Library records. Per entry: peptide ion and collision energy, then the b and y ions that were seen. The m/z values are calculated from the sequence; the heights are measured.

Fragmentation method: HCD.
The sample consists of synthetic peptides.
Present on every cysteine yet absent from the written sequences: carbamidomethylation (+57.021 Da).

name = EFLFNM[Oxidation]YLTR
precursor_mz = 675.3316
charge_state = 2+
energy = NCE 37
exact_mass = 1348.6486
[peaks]
1073.545 = 0.260 (y8)
960.461 = 0.780 (y7)
813.392 = 0.770 (y6)
699.349 = 0.280 (y5)
552.314 = 0.530 (y4)
390.202 = 0.090 (b3)
389.251 = 0.290 (y3)
277.118 = 1.000 (b2)
276.167 = 0.400 (y2)
175.119 = 0.440 (y1)
END

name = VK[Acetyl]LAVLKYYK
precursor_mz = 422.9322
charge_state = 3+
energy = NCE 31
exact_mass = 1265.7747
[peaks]
997.608 = 0.180 (y8)
957.613 = 0.010 (b8)
884.524 = 1.000 (y7)
813.487 = 0.590 (y6)
714.419 = 0.790 (y5)
666.455 = 0.030 (b6)
601.334 = 0.690 (y4)
584.360 = 0.480 (y9^2+)
553.371 = 0.190 (b5)
499.308 = 0.360 (y8^2+)
473.239 = 0.870 (y3)
454.302 = 0.780 (b4)
442.766 = 0.280 (y7^2+)
407.247 = 0.210 (y6^2+)
383.265 = 0.480 (b3)
357.713 = 0.110 (y5^2+)
310.176 = 0.560 (y2)
301.171 = 0.060 (y4^2+)
270.181 = 0.800 (b2)
147.113 = 0.400 (y1)
END

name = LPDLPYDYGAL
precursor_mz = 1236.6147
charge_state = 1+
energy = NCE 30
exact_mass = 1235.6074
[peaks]
1123.531 = 0.120 (y10)
1105.520 = 0.080 (b10)
911.451 = 0.100 (y8)
814.398 = 0.330 (b7)
798.367 = 0.840 (y7)
701.314 = 0.300 (y6)
536.308 = 0.090 (b5)
439.255 = 0.310 (b4)
423.224 = 0.170 (y4)
326.171 = 1.000 (b3)
211.144 = 0.140 (b2)
END

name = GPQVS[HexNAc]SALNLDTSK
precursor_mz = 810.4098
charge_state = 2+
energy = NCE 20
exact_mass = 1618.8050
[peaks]
1337.679 = 0.170 (y11)
1285.627 = 0.060 (b11)
1238.611 = 0.350 (y10)
948.500 = 0.700 (y9)
861.468 = 0.350 (y8)
790.430 = 0.450 (y7)
677.346 = 0.490 (y6)
563.304 = 0.170 (y5)
450.219 = 0.360 (y4)
382.208 = 1.000 (b4)
335.193 = 0.260 (y3)
283.140 = 0.360 (b3)
234.145 = 0.090 (y2)
END

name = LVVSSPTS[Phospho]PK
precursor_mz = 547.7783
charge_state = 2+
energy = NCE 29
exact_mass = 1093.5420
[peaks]
981.465 = 0.080 (y9)
882.397 = 1.000 (y8)
783.328 = 0.530 (y7)
696.296 = 0.190 (y6)
609.264 = 0.200 (y5)
441.702 = 0.020 (y8^2+)
411.164 = 0.010 (y3)
399.260 = 0.010 (b4)
348.652 = 0.030 (y6^2+)
312.228 = 0.050 (b3)
244.166 = 0.090 (y2)
213.160 = 0.600 (b2)
147.113 = 0.050 (y1)
END

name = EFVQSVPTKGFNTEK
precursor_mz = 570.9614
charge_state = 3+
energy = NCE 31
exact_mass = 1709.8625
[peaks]
1207.632 = 0.030 (y11)
1120.600 = 0.020 (y10)
1021.531 = 0.310 (y9)
924.479 = 0.040 (y8)
823.431 = 0.060 (y7)
791.417 = 0.020 (y14^2+)
717.883 = 0.200 (y13^2+)
695.336 = 0.130 (y6)
668.349 = 0.310 (y12^2+)
638.314 = 0.020 (y5)
604.320 = 0.280 (y11^2+)
560.803 = 0.120 (y10^2+)
511.269 = 1.000 (y9^2+)
491.246 = 0.020 (y4)
462.743 = 0.030 (y8^2+)
412.219 = 0.040 (y7^2+)
377.203 = 0.020 (y3)
376.187 = 0.010 (b3)
277.118 = 0.160 (b2)
276.155 = 0.020 (y2)
147.113 = 0.070 (y1)
END